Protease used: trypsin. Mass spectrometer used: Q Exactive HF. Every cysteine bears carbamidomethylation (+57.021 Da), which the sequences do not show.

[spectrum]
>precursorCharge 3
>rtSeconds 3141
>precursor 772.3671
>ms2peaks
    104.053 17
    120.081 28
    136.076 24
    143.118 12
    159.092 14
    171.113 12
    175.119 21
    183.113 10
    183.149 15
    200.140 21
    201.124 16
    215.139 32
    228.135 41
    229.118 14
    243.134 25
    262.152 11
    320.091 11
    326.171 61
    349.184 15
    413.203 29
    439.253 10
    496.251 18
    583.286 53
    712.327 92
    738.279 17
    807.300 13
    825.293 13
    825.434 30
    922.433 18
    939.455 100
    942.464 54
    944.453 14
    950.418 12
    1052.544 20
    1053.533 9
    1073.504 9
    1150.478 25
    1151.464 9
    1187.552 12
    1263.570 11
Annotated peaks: 175.119: y1 | 262.152: y2 | 349.184: y3 | 496.251: y4 | 583.286: y5 | 712.327: y6 | 939.455: y8 | 1052.544: y9 | 738.279: b7 | 1150.478: b11 | 1263.570: b12 | 922.433: y8-NH3 | 807.300: b8-H2O | 183.113: IS-H2O internal | 200.140: IN-CO internal | 201.124: IS internal | 215.139: IE-CO internal | 228.135: IN internal | 229.118: DI internal | 243.134: IE internal | 326.171: PID internal | 413.203: DISP internal | 439.253: PIDL internal | 104.053: imm. M | 120.081: imm. F
Proposed sequence: SSM[+15.9949]GMDISPIDLINIESFSSR
Estimated probability: 0.50
Could also be: SSMGM[+15.9949]DISPIDLINIESFSSR - 0.45
Measured neutral mass: 2314.079 Da